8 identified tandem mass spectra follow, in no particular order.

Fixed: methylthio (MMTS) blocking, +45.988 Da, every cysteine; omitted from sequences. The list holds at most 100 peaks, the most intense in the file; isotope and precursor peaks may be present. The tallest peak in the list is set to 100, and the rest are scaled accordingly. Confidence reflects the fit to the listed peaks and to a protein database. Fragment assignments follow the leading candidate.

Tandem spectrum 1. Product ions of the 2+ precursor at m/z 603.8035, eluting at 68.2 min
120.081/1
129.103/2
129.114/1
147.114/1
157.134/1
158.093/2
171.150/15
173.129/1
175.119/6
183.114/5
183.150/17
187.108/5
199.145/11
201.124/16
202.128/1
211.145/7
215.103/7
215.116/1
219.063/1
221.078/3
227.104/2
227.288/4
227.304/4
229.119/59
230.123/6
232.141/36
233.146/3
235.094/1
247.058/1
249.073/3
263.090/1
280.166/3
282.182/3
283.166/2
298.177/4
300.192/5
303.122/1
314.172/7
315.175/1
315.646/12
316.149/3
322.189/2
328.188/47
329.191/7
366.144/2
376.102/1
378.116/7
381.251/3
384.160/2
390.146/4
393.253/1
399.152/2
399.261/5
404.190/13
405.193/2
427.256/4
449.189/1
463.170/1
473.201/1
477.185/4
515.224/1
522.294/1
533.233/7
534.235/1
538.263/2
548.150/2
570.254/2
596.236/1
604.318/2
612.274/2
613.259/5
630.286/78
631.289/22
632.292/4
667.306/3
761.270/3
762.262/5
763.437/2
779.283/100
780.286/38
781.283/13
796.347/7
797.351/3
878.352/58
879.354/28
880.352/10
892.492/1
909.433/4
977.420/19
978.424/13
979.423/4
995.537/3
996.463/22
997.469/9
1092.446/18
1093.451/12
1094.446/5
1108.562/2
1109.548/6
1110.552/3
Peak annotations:
- imm. F, 120.081
- imm. R, 129.114
- y1-NH3+, 158.093
- y1+, 175.119
- a2+, 183.150
- b2+, 211.145
- b3-H2O+, 280.166
- b3+, 298.177
- y2+, 322.189
- b4-H2O+, 393.253
- b5-H2O+, 522.294
- y4+, 538.263
- y5+, 667.306
- y6+, 796.347
- y6+ M+1, 797.351
- y7+, 909.433
- y8+, 996.463
- y8+ M+1, 997.469
- y9+, 1109.548
- y9+ M+1, 1110.552
Putative peptide: PLSIEESEFR
Est. probability: 0.90
Intensity explained: 11%
Measured neutral mass: 1205.592 Da

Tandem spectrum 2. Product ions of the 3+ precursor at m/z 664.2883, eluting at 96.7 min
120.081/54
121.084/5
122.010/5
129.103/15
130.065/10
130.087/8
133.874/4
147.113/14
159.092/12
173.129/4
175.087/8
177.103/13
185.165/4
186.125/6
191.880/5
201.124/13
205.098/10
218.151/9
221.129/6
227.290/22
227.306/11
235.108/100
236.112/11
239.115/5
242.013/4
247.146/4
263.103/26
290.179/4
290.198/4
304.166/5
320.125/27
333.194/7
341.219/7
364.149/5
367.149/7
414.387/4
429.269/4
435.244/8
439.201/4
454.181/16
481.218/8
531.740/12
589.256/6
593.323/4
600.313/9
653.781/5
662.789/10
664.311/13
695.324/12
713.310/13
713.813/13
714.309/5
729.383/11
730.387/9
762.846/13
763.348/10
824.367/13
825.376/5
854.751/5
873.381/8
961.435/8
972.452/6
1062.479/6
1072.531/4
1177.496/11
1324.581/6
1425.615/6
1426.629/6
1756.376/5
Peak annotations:
- imm. F, 120.081
- imm. F M+1, 121.084
- y1-H2O+, 129.103
- y1-NH3+, 130.087
- y1+, 147.113
- internal FG-CO, 177.103
- y2-NH3+, 201.124
- internal FG, 205.098
- y2+, 218.151
- a2+, 235.108
- a2+ M+1, 236.112
- internal TH, 239.115
- internal FV, 247.146
- b2+, 263.103
- internal GFV, 304.166
- b3+, 320.125
- internal TFD, 364.149
- y3+, 367.149
- y4+, 454.181
- y9++, 481.218
- y10++, 531.740
- y11++, 589.256
- y12-H2O++, 653.781
- y7+, 695.324
- y13++, 713.310
- y13++ M+1, 713.813
- y13++ M+2, 714.309
- y14++, 762.846
- y14++ M+1, 763.348
- y8+, 824.367
- y8+ M+1, 825.376
- y9+, 961.435
- y10+, 1062.479
- y11+, 1177.496
- y12+, 1324.581
- y13+, 1425.615
- y13+ M+1, 1426.629
Putative peptide: DFGFVTFDTHEAAVSCAK
Est. probability: 0.90
Intensity explained: 69%
Measured neutral mass: 1989.843 Da

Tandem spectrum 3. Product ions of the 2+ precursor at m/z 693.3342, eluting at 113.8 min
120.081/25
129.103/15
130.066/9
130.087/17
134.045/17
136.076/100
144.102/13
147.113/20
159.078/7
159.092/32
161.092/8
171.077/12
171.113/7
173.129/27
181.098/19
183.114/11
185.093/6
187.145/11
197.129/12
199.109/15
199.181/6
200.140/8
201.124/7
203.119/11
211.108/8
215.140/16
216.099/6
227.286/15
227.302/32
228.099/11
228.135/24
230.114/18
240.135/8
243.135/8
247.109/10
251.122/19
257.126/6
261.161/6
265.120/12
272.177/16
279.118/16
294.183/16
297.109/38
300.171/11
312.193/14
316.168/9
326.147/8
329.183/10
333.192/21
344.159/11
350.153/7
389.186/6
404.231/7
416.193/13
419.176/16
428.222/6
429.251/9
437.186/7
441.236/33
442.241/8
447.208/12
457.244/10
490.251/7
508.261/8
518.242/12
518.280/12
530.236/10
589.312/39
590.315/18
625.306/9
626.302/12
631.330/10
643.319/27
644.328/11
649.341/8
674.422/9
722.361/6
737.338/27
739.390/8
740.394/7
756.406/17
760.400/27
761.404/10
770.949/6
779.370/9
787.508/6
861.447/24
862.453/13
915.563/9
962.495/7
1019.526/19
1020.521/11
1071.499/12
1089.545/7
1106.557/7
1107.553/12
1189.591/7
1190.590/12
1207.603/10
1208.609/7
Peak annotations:
- imm. F, 120.081
- y1+, 134.045
- imm. Y, 136.076
- a2+, 251.122
- b2+, 279.118
- internal IPT-H2O, 294.183
- y2+, 297.109
- internal IPT, 312.193
- b3+, 350.153
- internal MASV, 389.186
- b4-H2O+, 419.176
- b4+, 437.186
- internal PTIE, 441.236
- internal PTIE M+1, 442.241
- b5-H2O+, 518.242
- b6-H2O+, 631.330
- b6+, 649.341
- y6+, 737.338
- y10-H2O+, 1089.545
- y10+, 1107.553
Putative peptide: FMASVIPTIEYD
Est. probability: 0.99
Intensity explained: 29%
Measured neutral mass: 1384.654 Da

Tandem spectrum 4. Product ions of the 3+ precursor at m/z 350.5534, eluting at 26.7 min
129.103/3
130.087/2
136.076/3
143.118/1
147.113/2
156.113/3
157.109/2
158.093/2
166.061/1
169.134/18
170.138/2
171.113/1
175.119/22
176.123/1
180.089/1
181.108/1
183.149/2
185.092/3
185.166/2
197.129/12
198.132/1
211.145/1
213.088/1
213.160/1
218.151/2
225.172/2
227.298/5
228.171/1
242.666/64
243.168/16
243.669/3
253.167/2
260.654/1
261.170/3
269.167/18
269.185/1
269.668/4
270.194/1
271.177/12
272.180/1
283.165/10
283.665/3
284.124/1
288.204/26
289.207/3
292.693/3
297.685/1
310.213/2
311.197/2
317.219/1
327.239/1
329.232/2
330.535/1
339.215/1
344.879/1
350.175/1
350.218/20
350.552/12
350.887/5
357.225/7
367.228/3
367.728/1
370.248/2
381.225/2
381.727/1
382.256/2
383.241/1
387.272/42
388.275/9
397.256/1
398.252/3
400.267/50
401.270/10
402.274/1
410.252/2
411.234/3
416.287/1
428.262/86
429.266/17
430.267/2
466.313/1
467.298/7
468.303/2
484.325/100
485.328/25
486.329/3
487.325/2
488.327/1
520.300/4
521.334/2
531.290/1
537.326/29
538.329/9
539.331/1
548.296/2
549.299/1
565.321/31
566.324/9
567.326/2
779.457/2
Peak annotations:
- y1-H2O+, 157.109
- y1-NH3+, 158.093
- internal PV-CO, 169.134
- internal PV-CO M+1, 170.138
- y1+, 175.119
- y1+ M+1, 176.123
- internal VI-CO, 185.166
- internal PV, 197.129
- internal PV M+1, 198.132
- internal VI, 213.160
- y4++, 242.666
- y4++ M+1, 243.168
- y4++ M+2, 243.669
- b2-NH3+, 253.167
- b2+, 270.194
- y2-NH3+, 271.177
- y2-NH3+ M+1, 272.180
- b5++, 283.165
- b5++ M+1, 283.665
- y2+, 288.204
- y2+ M+1, 289.207
- internal PVI, 310.213
- y5++, 311.197
- a3+, 329.232
- b3-H2O+, 339.215
- p+++, 350.218
- p+++ M+1, 350.552
- p+++ M+2, 350.887
- b3+, 357.225
- y3-NH3+, 370.248
- b7++, 381.225
- b7++ M+1, 381.727
- y3+, 387.272
- y3+ M+1, 388.275
- a4+, 400.267
- a4+ M+1, 401.270
- a4+ M+2, 402.274
- b4-H2O+, 410.252
- b4-NH3+, 411.234
- b4+, 428.262
- b4+ M+1, 429.266
- b4+ M+2, 430.267
- y4-H2O+, 466.313
- y4-NH3+, 467.298
- y4-NH3+ M+1, 468.303
- y4+, 484.325
- y4+ M+1, 485.328
- y4+ M+2, 486.329
- a5+, 537.326
- a5+ M+1, 538.329
- a5+ M+2, 539.331
- b5-NH3+, 548.296
- b5-NH3+ M+1, 549.299
- b5+, 565.321
- b5+ M+1, 566.324
- b5+ M+2, 567.326
- y7+, 779.457
Putative peptide: RLSAHPVIR selected as M+1
Est. probability: 0.99
Intensity explained: 88%
Measured neutral mass: 1048.638 Da (M+1 peak)

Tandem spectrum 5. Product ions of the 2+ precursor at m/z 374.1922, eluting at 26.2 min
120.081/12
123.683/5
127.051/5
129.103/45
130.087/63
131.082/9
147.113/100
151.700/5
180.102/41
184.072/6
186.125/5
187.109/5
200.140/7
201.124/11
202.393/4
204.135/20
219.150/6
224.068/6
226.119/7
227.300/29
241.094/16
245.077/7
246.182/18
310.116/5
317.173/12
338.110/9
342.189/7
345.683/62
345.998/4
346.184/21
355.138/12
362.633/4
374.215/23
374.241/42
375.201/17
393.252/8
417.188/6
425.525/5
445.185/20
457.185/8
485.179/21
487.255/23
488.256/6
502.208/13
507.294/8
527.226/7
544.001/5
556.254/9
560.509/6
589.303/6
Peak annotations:
- imm. F, 120.081
- internal GS(-18.01), 127.051
- y1-H2O+, 129.103
- y1-NH3+, 130.087
- y1+, 147.113
- b3+, 184.072
- b4+, 241.094
- y2+, 246.182
- y6++, 317.173
- b5-NH3+, 338.110
- y7++, 345.683
- y7++ M+1, 346.184
- b5+, 355.138
- y3+, 393.252
- b6-NH3+, 485.179
- b6+, 502.208
- y4+, 507.294
Putative peptide: GGS(-18.01)GNFVK
Est. probability: 0.85
Intensity explained: 54%
Measured neutral mass: 746.370 Da

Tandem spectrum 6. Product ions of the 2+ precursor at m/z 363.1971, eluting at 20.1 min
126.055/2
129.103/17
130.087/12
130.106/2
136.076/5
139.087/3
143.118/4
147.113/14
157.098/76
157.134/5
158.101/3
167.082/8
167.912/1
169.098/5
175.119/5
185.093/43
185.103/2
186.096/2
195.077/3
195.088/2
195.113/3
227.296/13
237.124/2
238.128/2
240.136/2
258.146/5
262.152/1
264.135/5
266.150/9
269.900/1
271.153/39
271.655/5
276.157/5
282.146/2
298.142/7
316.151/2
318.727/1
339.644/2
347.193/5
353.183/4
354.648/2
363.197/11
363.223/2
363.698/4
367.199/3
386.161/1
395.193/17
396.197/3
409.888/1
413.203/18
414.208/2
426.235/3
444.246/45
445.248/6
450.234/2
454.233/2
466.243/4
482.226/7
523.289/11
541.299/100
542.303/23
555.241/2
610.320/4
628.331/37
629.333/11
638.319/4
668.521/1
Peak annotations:
- y1-H2O+, 129.103
- y1-NH3+, 130.087
- y1-H2O+ M+1, 130.106
- y1+, 147.113
- a2+, 157.098
- a2+ M+1, 158.101
- b2-H2O+, 167.082
- internal PA, 169.098
- b2+, 185.093
- b2+ M+1, 186.096
- internal PP, 195.113
- y2-H2O+, 258.146
- b3-H2O+, 264.135
- internal PPA, 266.150
- y5++, 271.153
- y5++ M+1, 271.655
- y2+, 276.157
- b3+, 282.146
- internal PAE, 298.142
- y3+, 347.193
- internal SPPA, 353.183
- p++, 363.197
- p++ M+1, 363.698
- internal PPAE, 395.193
- internal PPAE M+1, 396.197
- y4-H2O+, 426.235
- y4+, 444.246
- y4+ M+1, 445.248
- b5+, 450.234
- y5-H2O+, 523.289
- y5+, 541.299
- y5+ M+1, 542.303
- y6-H2O+, 610.320
- y6+, 628.331
- y6+ M+1, 629.333
Putative peptide: PSPPAEK
Est. probability: 0.90
Intensity explained: 83%
Measured neutral mass: 724.380 Da

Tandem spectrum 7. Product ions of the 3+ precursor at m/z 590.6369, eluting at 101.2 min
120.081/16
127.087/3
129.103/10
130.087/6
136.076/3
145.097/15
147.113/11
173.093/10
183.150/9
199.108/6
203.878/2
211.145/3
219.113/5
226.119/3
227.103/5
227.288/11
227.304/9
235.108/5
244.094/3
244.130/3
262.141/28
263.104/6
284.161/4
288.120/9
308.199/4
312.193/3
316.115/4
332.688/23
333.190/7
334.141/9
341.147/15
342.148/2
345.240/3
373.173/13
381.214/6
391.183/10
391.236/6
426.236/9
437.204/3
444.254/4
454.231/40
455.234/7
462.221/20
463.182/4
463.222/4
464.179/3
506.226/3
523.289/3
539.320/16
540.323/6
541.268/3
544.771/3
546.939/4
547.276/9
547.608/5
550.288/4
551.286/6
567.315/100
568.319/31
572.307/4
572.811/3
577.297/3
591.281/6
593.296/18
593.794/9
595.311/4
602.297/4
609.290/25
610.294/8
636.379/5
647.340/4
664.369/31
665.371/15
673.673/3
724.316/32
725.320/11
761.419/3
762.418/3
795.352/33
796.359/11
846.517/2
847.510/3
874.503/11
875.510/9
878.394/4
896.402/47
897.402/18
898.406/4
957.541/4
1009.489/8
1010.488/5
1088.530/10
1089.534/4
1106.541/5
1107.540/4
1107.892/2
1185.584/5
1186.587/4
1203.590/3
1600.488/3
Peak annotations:
- imm. F, 120.081
- y1-H2O+, 129.103
- y1-NH3+, 130.087
- internal TA-CO, 145.097
- y1+, 147.113
- internal TA, 173.093
- a2+, 183.150
- internal PE-CO, 199.108
- b2+, 211.145
- internal FA, 219.113
- internal PE, 227.103
- internal DF-CO, 235.108
- internal EN, 244.094
- y2-H2O+, 244.130
- y2+, 262.141
- internal DF, 263.104
- internal TAD, 288.120
- internal LPP, 308.199
- a3+, 312.193
- internal AED, 316.115
- internal ADF, 334.141
- internal PEN, 341.147
- internal PEN M+1, 342.148
- y3-H2O+, 373.173
- y3+, 391.183
- a4+, 426.236
- b4-NH3+, 437.204
- b4+, 454.231
- b4+ M+1, 455.234
- y4+, 462.221
- internal DFAE, 463.182
- y4+ M+1, 463.222
- a5+, 539.320
- a5+ M+1, 540.323
- y10-H2O++, 544.771
- b5-NH3+, 550.288
- internal PENLP, 551.286
- b5+, 567.315
- b5+ M+1, 568.319
- y11-H2O++, 593.296
- y11-H2O++ M+1, 593.794
- internal PPLTAD, 595.311
- y11++, 602.297
- y5+, 609.290
- y5+ M+1, 610.294
- b6-NH3+, 647.340
- b6+, 664.369
- b6+ M+1, 665.371
- y6+, 724.316
- y6+ M+1, 725.320
- b7+, 761.419
- y7+, 795.352
- y7+ M+1, 796.359
- b8+, 874.503
- b8+ M+1, 875.510
- y8-H2O+, 878.394
- y8+, 896.402
- y8+ M+1, 897.402
- y8+ M+2, 898.406
- b9-H2O+, 957.541
- y9+, 1009.489
- y9+ M+1, 1010.488
- y10-H2O+, 1088.530
- y10-H2O+ M+1, 1089.534
- y10+, 1106.541
- y10+ M+1, 1107.540
- y11-H2O+, 1185.584
- y11-H2O+ M+1, 1186.587
- y11+, 1203.590
Putative peptide: IPENLPPLTADFAEDK
Est. probability: 0.95
Intensity explained: 84%
Measured neutral mass: 1768.889 Da

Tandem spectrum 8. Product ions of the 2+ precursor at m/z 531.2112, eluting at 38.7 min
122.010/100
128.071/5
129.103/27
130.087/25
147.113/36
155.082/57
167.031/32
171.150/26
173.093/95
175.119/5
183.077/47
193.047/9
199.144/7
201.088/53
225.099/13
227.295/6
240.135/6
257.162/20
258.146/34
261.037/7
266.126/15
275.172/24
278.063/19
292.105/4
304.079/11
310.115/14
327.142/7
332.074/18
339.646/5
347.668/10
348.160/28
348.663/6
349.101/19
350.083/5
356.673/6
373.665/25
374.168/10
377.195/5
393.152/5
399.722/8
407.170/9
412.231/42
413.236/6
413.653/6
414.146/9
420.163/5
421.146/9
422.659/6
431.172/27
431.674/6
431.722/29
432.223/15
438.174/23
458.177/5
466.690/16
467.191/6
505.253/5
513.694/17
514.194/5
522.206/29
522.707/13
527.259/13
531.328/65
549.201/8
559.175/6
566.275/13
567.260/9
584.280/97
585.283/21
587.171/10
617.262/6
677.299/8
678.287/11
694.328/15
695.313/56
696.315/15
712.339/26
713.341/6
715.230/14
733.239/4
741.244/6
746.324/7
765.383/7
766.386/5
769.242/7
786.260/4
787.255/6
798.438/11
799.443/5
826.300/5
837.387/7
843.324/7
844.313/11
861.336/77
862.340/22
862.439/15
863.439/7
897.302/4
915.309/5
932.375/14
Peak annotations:
- y1-H2O+, 129.103
- y1-NH3+, 130.087
- y1+, 147.113
- a2+, 173.093
- b2-H2O+, 183.077
- b2+, 201.088
- y2-H2O+, 257.162
- y2-NH3+, 258.146
- internal HQ, 266.126
- y2+, 275.172
- internal CQ, 278.063
- internal GDH, 310.115
- b3-H2O+, 332.074
- y6-H2O++, 347.668
- y6-NH3++, 348.160
- y6-NH3++ M+1, 348.663
- internal ACQ, 349.101
- b3+, 350.083
- y6++, 356.673
- y3+, 412.231
- y3+ M+1, 413.236
- y7-NH3++, 422.659
- y7++, 431.172
- y7++ M+1, 431.674
- internal QGDH, 438.174
- y8-NH3++, 458.177
- y8++, 466.690
- y8++ M+1, 467.191
- p-H2O++, 522.206
- p-H2O++ M+1, 522.707
- y4+, 527.259
- y5-H2O+, 566.275
- y5+, 584.280
- y5+ M+1, 585.283
- y6-H2O+, 694.328
- y6-NH3+, 695.313
- y6-NH3+ M+1, 696.315
- y6+, 712.339
- y6+ M+1, 713.341
- b7-H2O+, 769.242
- b7+, 787.255
- y7-H2O+, 843.324
- y7-NH3+, 844.313
- y7+, 861.336
- y7+ M+1, 862.340
- b8-H2O+, 897.302
- b8+, 915.309
- y8+, 932.375
Putative peptide: EACQGDHQK
Est. probability: 0.99
Intensity explained: 62%
Measured neutral mass: 1060.408 Da

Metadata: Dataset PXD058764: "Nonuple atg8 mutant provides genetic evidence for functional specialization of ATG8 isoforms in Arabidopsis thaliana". The sample material stems from Arabidopsis thaliana. Experimental condition: strain: Col-0; material: seedlings, 7-day-old; extract: streptavidin pull-down of biotinylated proteins, on-bead trypsin digest. Proteolysis: trypsin. The fragmentation method was HCD, and the measurements were made on Orbitrap Exploris 480.